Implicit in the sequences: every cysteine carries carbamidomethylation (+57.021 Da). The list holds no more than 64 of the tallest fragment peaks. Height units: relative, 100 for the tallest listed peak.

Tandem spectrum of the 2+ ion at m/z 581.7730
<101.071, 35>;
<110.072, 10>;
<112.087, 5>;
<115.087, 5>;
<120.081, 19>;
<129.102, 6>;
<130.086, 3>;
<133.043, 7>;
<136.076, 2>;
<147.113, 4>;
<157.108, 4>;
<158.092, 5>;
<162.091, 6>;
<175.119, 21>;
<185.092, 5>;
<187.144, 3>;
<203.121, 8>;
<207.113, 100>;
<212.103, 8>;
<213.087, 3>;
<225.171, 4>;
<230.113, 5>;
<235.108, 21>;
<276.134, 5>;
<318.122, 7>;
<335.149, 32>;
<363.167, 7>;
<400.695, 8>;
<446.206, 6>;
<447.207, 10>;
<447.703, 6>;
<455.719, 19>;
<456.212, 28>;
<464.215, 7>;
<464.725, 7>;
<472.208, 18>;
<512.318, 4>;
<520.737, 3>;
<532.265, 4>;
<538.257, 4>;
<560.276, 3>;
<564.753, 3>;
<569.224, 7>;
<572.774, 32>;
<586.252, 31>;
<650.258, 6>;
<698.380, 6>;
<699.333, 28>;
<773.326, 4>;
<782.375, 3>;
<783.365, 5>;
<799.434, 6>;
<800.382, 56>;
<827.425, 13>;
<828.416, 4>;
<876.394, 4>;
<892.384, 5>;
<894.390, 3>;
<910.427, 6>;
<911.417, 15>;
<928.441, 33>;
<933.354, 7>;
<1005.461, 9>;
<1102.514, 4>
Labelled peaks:
101.071,Q immonium
110.072,H immonium
112.087,R-NH3 immonium
120.081,F immonium
133.043,C(cam) immonium
157.108,y1-H2O
158.092,y1-NH3
175.119,y1
207.113,a2
212.103,int QT-H2O
230.113,int QT
235.108,b2
276.134,int FQ
318.122,y2-NH3
335.149,y2
363.167,b3
400.695,y6 2+
446.206,b4-H2O
455.719,y7-H2O 2+
456.212,y7-NH3 2+
464.215,b4
464.725,y7 2+
472.208,y3
538.257,y8 2+
560.276,b5-NH3
569.224,y4-NH3
572.774,parent-H2O 2+
586.252,y4
699.333,y5
782.375,y6-H2O
800.382,y6
910.427,y7-H2O
911.417,y7-NH3
928.441,y7
First choice: SFQTLNHCR
Reliability: confident, 99%
Other candidates: nothing close
Modifications: only the fixed ones
Calculated mass: 1161.5349 Da
Precursor mass error: -3.0 ppm
Share of listed intensity explained: 80%
Backbone bonds with an ion: 8 of 8
From protein: Keratin-associated protein 24-1 (KRTAP24-1, Q3LI83)
Protein positions: 161-169
Taxon: Homo sapiens
Observed mass: 1161.531 Da
Order taken from the database: none

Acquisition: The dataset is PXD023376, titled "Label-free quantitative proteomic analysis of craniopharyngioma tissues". Species: Homo sapiens. Experimental condition: material: tumor tissue; clinical group: adamantinomatous craniopharyngioma. Digestion was done with trypsin. Acquired on Q Exactive Plus with HCD.